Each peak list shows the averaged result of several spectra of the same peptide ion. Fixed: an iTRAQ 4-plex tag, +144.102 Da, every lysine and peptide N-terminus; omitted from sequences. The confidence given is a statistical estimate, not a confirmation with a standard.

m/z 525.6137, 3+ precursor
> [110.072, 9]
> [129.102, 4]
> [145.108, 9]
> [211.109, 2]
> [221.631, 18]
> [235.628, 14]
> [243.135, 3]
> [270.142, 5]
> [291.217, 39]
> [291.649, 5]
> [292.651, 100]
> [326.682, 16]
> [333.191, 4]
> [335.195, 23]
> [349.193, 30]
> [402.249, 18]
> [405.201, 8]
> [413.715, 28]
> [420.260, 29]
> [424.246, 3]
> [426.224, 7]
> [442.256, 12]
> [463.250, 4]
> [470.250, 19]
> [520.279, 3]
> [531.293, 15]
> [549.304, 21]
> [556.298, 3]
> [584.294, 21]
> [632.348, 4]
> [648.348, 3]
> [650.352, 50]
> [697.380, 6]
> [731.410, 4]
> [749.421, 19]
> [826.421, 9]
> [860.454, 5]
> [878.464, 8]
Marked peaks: 291.217: y1, 420.260: y2, 549.304: y3, 650.352: y4, 749.421: y5, 878.464: y6, 333.191: b2, 470.250: b3, 235.628: b3++, 584.294: b4, 292.651: b4++, 697.380: b5, 349.193: b5++, 826.421: b6, 413.715: b6++, 463.250: b7++, 402.249: y2-H2O, 531.293: y3-H2O, 632.348: y4-H2O, 731.410: y5-H2O, 860.454: y6-H2O, 405.201: b6-NH3++, 442.256: a3, 556.298: a4, 243.135: internal-LE, 110.072: imm. H, 145.108: intact tag
Potential peptides: {"STHNLEVTEEK": "near certain"}
Modifications: only the fixed ones
Formula: C61[13C]6H111N17[15N]2O24
Theoretical neutral mass: 1573.8191 Da
Backbone bonds with an ion: 9 of 10

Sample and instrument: Taxon: Plasmodium falciparum. The experiment used HCD for fragmentation.